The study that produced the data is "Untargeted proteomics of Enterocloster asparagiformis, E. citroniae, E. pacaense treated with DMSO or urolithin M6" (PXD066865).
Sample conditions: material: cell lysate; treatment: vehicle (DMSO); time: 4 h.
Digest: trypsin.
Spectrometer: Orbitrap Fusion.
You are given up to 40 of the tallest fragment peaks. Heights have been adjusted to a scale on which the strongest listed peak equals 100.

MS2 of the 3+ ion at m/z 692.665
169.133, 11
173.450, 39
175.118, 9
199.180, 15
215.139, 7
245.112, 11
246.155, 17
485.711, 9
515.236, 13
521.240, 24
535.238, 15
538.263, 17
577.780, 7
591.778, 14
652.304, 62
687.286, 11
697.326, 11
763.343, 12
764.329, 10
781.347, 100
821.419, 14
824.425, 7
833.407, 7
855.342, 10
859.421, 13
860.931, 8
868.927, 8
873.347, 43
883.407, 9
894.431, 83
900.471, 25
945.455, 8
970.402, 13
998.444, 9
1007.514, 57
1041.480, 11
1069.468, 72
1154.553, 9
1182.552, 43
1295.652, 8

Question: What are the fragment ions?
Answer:
- 175.118: y1+ +R
- 246.155: y2+ +A
- 538.263: y4+ +YE
- 652.304: y5+ +N
- 781.347: y6+ +E
- 894.431: y7+ +L
- 1007.514: y8+ +L
- 945.455: y16++
- 873.347: b8+
- 970.402: b9+ +P
- 1069.468: b10+ +V
- 535.238: b10++
- 1182.552: b11+ +L
- 591.778: b11++
- 521.240: y4-NH3+
- 763.343: y6-H2O+
- 764.329: y6-NH3+
- 855.342: b8-H2O+
- 1041.480: a10+
- 1154.553: a11+
- 515.236: internal GDWR

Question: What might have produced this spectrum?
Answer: ADGDWRGDPVLLENYEAR
Conf.: 0.99
Alternatives: -

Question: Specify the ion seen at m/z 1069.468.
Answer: It is b10+ at m/z 1069.468: the first 10 residues (ADGDWRGDPV), charge 1+.

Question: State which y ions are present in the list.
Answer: y1, y2, y4, y5, y6, y7, y8 and y16.